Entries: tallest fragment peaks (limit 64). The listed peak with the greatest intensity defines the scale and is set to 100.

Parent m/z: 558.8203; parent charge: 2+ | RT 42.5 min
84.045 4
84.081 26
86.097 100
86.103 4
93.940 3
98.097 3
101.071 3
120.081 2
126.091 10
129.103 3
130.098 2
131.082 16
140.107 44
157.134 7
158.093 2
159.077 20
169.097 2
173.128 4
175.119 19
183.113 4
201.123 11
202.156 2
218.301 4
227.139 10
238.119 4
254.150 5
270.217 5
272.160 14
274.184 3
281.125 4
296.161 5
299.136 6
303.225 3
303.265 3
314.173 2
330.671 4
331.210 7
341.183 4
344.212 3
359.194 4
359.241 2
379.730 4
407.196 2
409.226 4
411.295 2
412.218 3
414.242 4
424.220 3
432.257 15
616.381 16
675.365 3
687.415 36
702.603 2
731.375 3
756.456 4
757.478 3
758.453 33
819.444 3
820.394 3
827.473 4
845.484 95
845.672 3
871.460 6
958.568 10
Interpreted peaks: y1 = 175.119, y2 = 274.184, y3 = 331.210, y4 = 432.257, y5 = 616.381, y6 = 687.415, y6++ = 344.212, y7 = 758.453, y7++ = 379.730, y8 = 845.484, y9 = 958.568, b2 = 159.077, b3 = 272.160, b4 = 359.194, y1-NH3 = 158.093, y4-H2O = 414.242, y8-H2O = 827.473, b3-H2O = 254.150, b4-H2O = 341.183, b5-H2O = 412.218, a2 = 131.082, int(IS-CO) = 173.128, int(IS-H2O) = 183.113, int(IS) = 201.123, imm(L/I) = 86.097
Candidates, best first:
  SAISAAK(prop)TGVR (90%)
Modifications: propionylation on K7
Molecular formula: C47H85N15O16
Monoisotopic mass: 1115.6299 Da
Precursor error: -3.4 ppm
Explained intensity: 68%

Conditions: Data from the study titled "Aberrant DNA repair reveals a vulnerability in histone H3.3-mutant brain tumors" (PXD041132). Sample from Homo sapiens. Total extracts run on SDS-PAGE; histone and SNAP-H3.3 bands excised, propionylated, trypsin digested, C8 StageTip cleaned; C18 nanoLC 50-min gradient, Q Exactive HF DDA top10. The sample: strain: U2OS; material: cells (histone gel bands from total extract). Proteins were proteolysed with trypsin. Spectra from Q Exactive HF, fragmentation method HCD.